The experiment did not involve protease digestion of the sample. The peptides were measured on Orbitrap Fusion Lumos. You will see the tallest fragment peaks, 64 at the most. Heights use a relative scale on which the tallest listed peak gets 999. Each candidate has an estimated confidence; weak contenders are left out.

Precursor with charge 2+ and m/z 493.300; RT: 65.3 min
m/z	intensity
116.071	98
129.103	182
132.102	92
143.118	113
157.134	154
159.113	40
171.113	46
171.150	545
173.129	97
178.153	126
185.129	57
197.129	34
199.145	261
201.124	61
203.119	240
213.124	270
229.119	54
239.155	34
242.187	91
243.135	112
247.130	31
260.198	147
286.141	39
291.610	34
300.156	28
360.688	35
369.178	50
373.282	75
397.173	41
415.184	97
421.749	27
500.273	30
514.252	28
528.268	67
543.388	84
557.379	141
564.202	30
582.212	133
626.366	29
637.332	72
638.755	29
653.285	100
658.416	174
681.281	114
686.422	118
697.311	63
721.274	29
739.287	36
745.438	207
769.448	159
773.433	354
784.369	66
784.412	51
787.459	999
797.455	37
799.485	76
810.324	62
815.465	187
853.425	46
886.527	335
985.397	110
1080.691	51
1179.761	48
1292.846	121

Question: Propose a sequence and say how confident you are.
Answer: VVEDGILKL (prob. 99%)

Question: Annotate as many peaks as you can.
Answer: 132.102 y1 | 171.150 a2 | 199.145 b2 | 242.187 y2-H2O | 260.198 y2 | 286.141 internal DGI | 373.282 y3 | 415.184 internal EDGI | 543.388 y5 | 658.416 y6 | 769.448 y7-H2O | 787.459 y7 | 886.527 y8